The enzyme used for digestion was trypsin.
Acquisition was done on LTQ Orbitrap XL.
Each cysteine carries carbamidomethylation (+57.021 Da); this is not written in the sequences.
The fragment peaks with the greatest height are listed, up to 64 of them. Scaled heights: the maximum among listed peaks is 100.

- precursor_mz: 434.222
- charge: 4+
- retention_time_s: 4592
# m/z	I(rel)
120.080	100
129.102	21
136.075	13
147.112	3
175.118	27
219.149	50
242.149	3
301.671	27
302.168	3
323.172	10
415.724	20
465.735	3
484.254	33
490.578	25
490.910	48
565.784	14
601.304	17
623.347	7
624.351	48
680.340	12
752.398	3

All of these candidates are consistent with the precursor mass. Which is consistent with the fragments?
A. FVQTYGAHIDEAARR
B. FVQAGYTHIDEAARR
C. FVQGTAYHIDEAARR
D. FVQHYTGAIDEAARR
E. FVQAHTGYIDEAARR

Selected: C, FVQGTAYHIDEAARR. Match counts for b and y ions: 6 for A, 6 for B, 8 for C, 4 for D and 4 for E.

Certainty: 0.99
What each peak is:
  120.08 imm F
  136.08 imm Y
  175.12 y1
  219.15 a2
  301.67 y5++
  323.17 y8+++
  415.72 y7++
  484.25 y8++
  565.78 y9++
  601.30 y10++
  680.34 y12++